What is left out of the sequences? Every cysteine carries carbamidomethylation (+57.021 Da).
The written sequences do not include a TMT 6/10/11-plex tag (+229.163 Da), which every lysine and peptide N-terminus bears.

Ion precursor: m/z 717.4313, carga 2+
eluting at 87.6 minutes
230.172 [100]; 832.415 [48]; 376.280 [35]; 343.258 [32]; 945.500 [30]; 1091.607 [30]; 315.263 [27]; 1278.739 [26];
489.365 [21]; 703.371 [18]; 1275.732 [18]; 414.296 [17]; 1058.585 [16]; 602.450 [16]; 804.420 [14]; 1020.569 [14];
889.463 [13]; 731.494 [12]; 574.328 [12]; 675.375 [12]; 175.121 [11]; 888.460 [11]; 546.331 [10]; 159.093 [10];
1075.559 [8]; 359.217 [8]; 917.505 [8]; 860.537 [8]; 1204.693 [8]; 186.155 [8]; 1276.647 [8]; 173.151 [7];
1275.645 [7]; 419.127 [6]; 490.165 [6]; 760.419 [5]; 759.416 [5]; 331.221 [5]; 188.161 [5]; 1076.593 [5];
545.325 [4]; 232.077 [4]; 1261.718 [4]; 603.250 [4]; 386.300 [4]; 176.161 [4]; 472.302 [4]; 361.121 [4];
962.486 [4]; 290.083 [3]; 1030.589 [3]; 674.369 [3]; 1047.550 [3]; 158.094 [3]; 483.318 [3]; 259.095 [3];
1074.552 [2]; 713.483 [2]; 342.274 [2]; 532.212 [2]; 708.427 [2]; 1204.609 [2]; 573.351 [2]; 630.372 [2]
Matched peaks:
376.280: y1
489.365: y2
602.450: y3
731.494: y4
860.537: y5
1020.569: y6
1091.607: y7
343.258: b1
414.296: b2
574.328: b3
703.371: b4
832.415: b5
945.500: b6
1058.585: b7
713.483: y4-H2O
315.263: a1
386.300: a2
546.331: a3
675.375: a4
804.420: a5
917.505: a6
1030.589: a7
708.427: parent-H2O^2
232.077: AC internal
259.095: EE internal
290.083: CE internal
361.121: ACE internal
419.127: CEE internal
490.165: ACEE internal
532.212: CEEL internal
230.172: cleaved tag
Putative peptide: IACEELLK
P(correct): 99%
PTMs: only the fixed ones | Chemical formula: C58[13C]8H114N12[15N]2O18S | Share of listed intensity explained: 71% | From protein: Aldehyde oxidase and xanthine dehydrogenase molybdopterin binding (Dhaf_3146, B8G1B6) | Residues: 710-717 | Measured neutral mass: 1432.848 Da | Order taken from the database: none
Likely co-fragmented peptide: ELTGEEWLAR/2 at m/z 716.89, with y1 175.121, b2 472.302, y4 545.325, b3 573.351, b4 630.372, y5 674.369, b5 759.416, b6 888.460

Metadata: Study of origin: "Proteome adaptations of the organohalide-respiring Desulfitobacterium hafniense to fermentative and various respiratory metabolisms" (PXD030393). The biological source of the sample is Desulfitobacterium hafniense DCB-2. Recorded for this sample: strain: DCB-2; material: cells; extract: OFF-Gel peptide fraction; fraction: 01. Protein cleavage by trypsin. Data were collected with HCD fragmentation on Orbitrap Fusion Lumos.